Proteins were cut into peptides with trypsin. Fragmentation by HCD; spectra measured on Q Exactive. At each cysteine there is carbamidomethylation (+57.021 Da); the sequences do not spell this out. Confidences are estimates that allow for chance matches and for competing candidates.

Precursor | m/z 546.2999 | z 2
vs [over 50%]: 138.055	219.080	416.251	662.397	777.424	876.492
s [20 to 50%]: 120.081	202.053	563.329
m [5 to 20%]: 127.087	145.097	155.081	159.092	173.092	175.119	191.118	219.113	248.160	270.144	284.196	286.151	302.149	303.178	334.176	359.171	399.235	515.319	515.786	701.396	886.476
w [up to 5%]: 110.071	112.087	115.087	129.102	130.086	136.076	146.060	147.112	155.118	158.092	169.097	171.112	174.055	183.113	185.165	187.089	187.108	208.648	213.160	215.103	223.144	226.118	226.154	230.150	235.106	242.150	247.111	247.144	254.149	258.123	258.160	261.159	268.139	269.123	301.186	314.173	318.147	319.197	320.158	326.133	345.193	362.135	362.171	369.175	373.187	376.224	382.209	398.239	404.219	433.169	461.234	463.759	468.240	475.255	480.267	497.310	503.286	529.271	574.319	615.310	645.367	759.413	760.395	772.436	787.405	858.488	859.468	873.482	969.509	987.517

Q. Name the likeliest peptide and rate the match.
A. FATAWVPATK - secure, 99%

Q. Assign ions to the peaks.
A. 120.081 -> Imm-F | 129.102 -> y1-H2O | 130.086 -> y1-NH3 | 147.112 -> y1 | 159.092 -> Imm-W | 191.118 -> a2 | 219.113 -> b2 | 230.150 -> y2-H2O | 248.160 -> y2 | 258.160 -> y5 2+ | 270.144 -> PAT internal | 301.186 -> y3-H2O | 302.149 -> b3-H2O | 319.197 -> y3 | 320.158 -> b3 | 359.171 -> TAW internal | 373.187 -> b4-H2O | 398.239 -> y4-H2O | 416.251 -> y4 | 463.759 -> y9-H2O 2+ | 497.310 -> y5-H2O | 515.319 -> y5 | 701.396 -> y6 | 772.436 -> y7 | 873.482 -> y8

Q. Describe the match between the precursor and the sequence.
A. Error in ppm: +3.8 (calculated m/z 546.2978).

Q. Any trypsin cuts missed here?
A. Missed sites: 0.

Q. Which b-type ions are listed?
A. b2 and b3.

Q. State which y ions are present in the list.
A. y1, y2, y3, y4, y5, y6, y7 and y8.